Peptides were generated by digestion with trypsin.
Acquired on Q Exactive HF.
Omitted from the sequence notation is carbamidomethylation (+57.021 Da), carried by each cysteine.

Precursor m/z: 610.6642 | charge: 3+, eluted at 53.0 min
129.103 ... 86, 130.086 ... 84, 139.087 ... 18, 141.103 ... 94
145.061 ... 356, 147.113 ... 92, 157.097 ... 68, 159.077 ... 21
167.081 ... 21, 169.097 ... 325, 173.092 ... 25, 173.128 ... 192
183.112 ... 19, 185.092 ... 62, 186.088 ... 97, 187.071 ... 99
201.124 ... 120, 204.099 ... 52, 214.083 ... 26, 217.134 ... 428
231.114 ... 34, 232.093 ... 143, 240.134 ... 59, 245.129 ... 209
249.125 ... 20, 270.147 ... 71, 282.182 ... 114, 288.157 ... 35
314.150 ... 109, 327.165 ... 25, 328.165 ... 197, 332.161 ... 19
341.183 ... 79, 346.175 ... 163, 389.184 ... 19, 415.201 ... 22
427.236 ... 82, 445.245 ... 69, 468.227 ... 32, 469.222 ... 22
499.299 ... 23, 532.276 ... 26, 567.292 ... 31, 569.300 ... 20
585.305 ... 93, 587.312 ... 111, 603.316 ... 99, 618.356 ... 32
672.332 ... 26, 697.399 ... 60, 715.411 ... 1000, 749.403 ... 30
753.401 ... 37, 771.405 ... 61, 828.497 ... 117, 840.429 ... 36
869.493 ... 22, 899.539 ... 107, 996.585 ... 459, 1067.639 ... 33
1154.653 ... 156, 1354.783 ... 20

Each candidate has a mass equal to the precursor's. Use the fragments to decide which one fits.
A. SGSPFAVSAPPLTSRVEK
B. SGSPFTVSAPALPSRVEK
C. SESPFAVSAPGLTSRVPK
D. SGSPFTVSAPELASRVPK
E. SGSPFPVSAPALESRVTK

B fits best. Matched b and y ions per candidate: 5 for A, 10 for B, 2 for C, 8 for D and 5 for E.

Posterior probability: 99%
Peak labels: 129.103 = y1-H2O, 130.086 = y1-NH3, 141.103 = internal AP-CO, 145.061 = b2, 147.113 = y1, 157.097 = internal SP-CO, 159.077 = internal SA, 167.081 = internal SP-H2O, 169.097 = internal AP, 173.128 = internal TV-CO, 183.112 = internal TV-H2O, 185.092 = internal SP, 201.124 = internal TV, 204.099 = a3, 214.083 = b3-H2O, 217.134 = internal PF-CO, 231.114 = internal FT-H2O, 232.093 = b3, 240.134 = internal APA, 245.129 = internal PF, 249.125 = internal FT, 270.147 = internal TVS-H2O, 282.182 = internal PAL, 288.157 = internal TVS, 314.150 = internal SPF-H2O, 327.165 = internal SAPA, 328.165 = internal PFT-H2O, 332.161 = internal SPF, 346.175 = internal PFT, 389.184 = internal GSPF, 445.245 = internal PFTV, 532.276 = internal PFTVS, 603.316 = internal PFTVSA, 618.356 = y5, 697.399 = y6-H2O, 715.411 = y6, 828.497 = y7, 899.539 = y8, 996.585 = y9, 1154.653 = y11, 1354.783 = y13